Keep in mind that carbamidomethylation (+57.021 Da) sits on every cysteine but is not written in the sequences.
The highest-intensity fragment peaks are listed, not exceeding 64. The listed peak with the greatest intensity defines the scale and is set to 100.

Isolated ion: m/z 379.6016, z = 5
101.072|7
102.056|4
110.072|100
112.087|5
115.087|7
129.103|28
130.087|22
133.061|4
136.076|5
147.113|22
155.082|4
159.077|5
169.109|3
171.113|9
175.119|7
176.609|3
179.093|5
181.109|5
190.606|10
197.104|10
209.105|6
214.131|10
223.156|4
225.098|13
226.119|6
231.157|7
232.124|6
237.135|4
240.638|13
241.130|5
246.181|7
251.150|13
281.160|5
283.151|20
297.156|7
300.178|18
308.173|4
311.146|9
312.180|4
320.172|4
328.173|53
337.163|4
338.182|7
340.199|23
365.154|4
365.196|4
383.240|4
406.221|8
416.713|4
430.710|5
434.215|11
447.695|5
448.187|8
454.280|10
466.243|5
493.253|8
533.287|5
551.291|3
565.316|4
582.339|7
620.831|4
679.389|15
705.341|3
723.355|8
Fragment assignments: y1 147.113 | y2 246.181 | y3 383.240 | y4 454.280 | y5 582.339 | y6 679.389 | y6 2+ 340.199 | y11 2+ 620.831 | b2 214.131 | b3 328.173 | y1-H2O 129.103 | y1-NH3 130.087 | y5-NH3 565.316 | b2-NH3 197.104 | b3-NH3 311.146 | b8-H2O 723.355 | b9-H2O 2+ 430.710 | a3 300.178 | TG internal 159.077 | AH-CO internal 181.109 | AH internal 209.105 | HL-CO internal 223.156 | SH internal 225.098 | PQ internal 226.119 | HV internal 237.135 | HL internal 251.150 | PQA internal 297.156 | AHV internal 308.173 | SHL-H2O internal 320.172 | QAH internal 337.163 | SHL internal 338.182 | HPQA internal 434.215 | PQAHV internal 533.287 | immonium Q 101.072 | immonium H 110.072 | immonium R-NH3 112.087
Candidate: RGNPTGASHLSHPQAHVK [99%]
Calculated monoisotopic mass: 1892.9718 Da
Error: -0.1 ppm
Intensity explained: 73%
Backbone bonds with an ion: 9 of 17
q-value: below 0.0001
Organism: Neurospora crassa
Order not fixed by the main ion series: R1-G2, P4-A7, S8-H12

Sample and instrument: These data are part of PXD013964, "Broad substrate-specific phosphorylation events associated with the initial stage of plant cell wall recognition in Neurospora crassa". Source species: Neurospora crassa. Sample details: strain: FGSC 2489; genotype: wild type; medium: Vogel's salts, pre-grown on 2% sucrose; treatment: D-galacturonic acid + L-rhamnose; dose: 1 mM each; time: 2 minute. Cleavage enzyme: trypsin. Instrument | Q Exactive.